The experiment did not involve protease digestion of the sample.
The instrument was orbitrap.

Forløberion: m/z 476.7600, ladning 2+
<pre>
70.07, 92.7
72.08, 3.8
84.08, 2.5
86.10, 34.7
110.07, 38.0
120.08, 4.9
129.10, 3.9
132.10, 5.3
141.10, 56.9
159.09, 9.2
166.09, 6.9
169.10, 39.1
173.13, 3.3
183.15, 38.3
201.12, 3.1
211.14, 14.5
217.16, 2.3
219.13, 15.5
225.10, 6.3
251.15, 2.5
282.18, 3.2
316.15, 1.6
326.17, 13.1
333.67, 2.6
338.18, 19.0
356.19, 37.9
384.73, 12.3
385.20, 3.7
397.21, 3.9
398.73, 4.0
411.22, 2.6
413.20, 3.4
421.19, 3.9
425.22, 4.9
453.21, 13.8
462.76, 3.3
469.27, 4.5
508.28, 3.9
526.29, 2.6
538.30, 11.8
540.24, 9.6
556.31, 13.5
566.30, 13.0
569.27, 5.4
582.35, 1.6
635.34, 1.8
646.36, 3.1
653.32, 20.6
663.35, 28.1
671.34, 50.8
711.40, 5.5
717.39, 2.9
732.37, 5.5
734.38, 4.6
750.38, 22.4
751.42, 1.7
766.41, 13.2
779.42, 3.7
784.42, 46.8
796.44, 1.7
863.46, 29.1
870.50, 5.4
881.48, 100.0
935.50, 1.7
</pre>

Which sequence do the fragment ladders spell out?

The precursor ion at m/z 476.7600 carries charge 2+, so its neutral mass is 951.505 Da.

y-ion series, C-terminus onward, starting at 19.018 (water plus a proton):
y1 132.10: +113.08 = L/I
y2 219.13: +87.03 = S
y3 356.19: +137.06 = H
y5 556.31: +200.12 = a gap that fits L/I + S, or T + V (order open)
y6 671.34: +115.03 = D
y7 784.42: +113.08 = L/I
y8 881.48: +97.06 = P
Last y -> MH+ (whole peptide): 71.03 = A

b series from the N-terminal end, starting value H+ (1.007):
b2 169.10: +168.09 = a gap that fits A + P (order open)
b3 282.18: +113.08 = L/I
b4 397.21: +115.03 = D
b? 734.38: +337.17 = a gap that this step does not resolve
Taking water and the last b ion from MH+ leaves 200.12 = a gap that fits L/I + S, or T + V (order open)

Together the steps give APLD<gap 200.12>HSL, with each open stretch written as its mass. Mass does not tell L from I, so L stands for either.

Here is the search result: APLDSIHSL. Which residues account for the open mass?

200.12 = SI (calculated 200.116)
The whole peptide comes to 951.503 Da, against 951.505 measured.

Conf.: near certain
Labelled peaks:
* 132.10 = y_1
* 219.13 = y_2
* 356.19 = y_3
* 556.31 = y_5
* 671.34 = y_6
* 784.42 = y_7
* 881.48 = y_8
* 169.10 = b_2
* 282.18 = b_3
* 397.21 = b_4
* 734.38 = b_7
* 411.22 = b_8(2+)
* 201.12 = y_2-18
* 338.18 = y_3-18
* 538.30 = y_5-18
* 653.32 = y_6-18
* 766.41 = y_7-18
* 863.46 = y_8-18
* 141.10 = a_2
* 183.15 = int. PL-28
* 211.14 = int. PL
* 225.10 = int. HS
* 251.15 = int. IH
* 316.15 = int. LDS
* 326.17 = int. PLD
* 413.20 = int. PLDS
* 425.22 = int. SIHS
* 453.21 = int. DSIH
* 526.29 = int. PLDSI
* 663.35 = int. PLDSIH
* 70.07 = immonium P
* 86.10 = immonium L/I
* 110.07 = immonium H